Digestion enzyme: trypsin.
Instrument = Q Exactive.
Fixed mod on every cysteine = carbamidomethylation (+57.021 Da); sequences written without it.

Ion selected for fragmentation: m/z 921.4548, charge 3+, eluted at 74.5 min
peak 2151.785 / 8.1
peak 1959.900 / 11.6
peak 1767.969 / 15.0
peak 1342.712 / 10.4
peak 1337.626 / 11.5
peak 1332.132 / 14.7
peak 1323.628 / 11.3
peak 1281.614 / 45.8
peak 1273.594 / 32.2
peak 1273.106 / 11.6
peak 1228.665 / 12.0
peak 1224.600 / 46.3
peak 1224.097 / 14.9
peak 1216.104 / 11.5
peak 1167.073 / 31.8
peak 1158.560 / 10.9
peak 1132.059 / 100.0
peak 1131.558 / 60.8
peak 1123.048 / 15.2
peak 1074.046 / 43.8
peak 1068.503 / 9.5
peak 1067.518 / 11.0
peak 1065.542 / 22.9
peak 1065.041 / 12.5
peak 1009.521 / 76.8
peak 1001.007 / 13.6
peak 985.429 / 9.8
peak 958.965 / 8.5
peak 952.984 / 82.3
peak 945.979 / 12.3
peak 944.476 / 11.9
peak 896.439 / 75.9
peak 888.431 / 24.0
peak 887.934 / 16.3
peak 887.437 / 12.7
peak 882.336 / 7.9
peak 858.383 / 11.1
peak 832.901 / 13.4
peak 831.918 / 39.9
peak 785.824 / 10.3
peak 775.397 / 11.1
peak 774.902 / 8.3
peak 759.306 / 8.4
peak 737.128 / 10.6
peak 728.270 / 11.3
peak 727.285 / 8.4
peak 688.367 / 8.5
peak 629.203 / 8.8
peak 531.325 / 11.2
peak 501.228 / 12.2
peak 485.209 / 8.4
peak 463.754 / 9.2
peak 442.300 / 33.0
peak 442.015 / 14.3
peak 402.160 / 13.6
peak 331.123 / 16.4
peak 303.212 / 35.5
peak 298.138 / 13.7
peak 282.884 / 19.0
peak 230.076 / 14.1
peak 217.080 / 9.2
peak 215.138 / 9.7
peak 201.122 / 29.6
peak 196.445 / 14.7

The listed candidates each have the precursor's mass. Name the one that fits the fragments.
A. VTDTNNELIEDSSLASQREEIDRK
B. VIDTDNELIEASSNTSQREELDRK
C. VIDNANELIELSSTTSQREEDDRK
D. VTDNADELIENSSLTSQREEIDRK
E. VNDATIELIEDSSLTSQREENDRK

D fits best. The b and y ions that match come to 6 for A, 4 for B, 3 for C, 16 for D and 6 for E.

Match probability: 99%
What each peak is:
ion	m/z
b2	201.122
internal LT	215.138
internal TD	217.080
internal DN	230.076
b3-H2O	298.138
y2	303.212
internal TDN	331.123
internal TDNA	402.160
b5	501.228
y4	531.325
b7-H2O	727.285
b7-NH3	728.270
y13 2+	774.902
y13 2+ M+1	775.397
y14 2+	831.918
b8	858.383
y15-H2O 2+	887.437
y15-NH3 2+	887.934
y23 3+	888.431
y15 2+	896.439
y16-NH3 2+	944.476
y16 2+	952.984
y17-NH3 2+	1001.007
y17 2+	1009.521
y18-H2O 2+	1065.041
y18-NH3 2+	1065.542
y18 2+	1074.046
y19-NH3 2+	1123.048
y19 2+	1131.558
y19 2+ M+1	1132.059
y20-NH3 2+	1158.560
y20 2+	1167.073
y21 2+	1224.097
y22-NH3 2+	1273.106
y22 2+	1281.614
y23-NH3 2+	1323.628
y23 2+	1332.132